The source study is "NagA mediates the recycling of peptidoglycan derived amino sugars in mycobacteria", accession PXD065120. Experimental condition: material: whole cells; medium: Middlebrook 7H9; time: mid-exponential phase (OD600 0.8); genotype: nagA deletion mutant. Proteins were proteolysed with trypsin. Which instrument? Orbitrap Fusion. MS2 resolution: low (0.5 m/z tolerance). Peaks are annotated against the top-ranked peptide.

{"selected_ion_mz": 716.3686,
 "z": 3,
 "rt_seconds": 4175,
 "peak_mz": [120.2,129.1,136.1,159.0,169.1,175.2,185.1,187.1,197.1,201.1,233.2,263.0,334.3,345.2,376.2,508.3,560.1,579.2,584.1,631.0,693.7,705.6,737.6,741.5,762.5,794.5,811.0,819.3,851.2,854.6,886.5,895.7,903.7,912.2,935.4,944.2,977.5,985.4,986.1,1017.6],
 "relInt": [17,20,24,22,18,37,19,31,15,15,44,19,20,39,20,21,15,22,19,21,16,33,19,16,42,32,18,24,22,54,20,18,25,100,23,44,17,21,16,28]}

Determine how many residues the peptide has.
19 amino acid residues.

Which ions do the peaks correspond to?
120.2 is imm F | 175.2 is y1 | 233.2 is a2 | 345.2 is y3 | 376.2 is b3 | 631.0 is y11++ | 737.6 is y13++ | 741.5 is y7 | 794.5 is y14++ | 851.2 is y15++ | 886.5 is y16++ | 944.2 is y17++ | 1017.6 is y18++

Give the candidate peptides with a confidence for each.
IFDALNNVESM(ox)RPAIDAVR
Probability: 0.99
Other contenders: none found

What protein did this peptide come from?
Pyruvate carboxylase (pca, I7FNQ9), residues 651 to 669; number of other genes with the same peptide: 1.

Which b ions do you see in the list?
b3.

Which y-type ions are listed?
y1, y3, y7, y11, y13, y14, y15, y16, y17 and y18.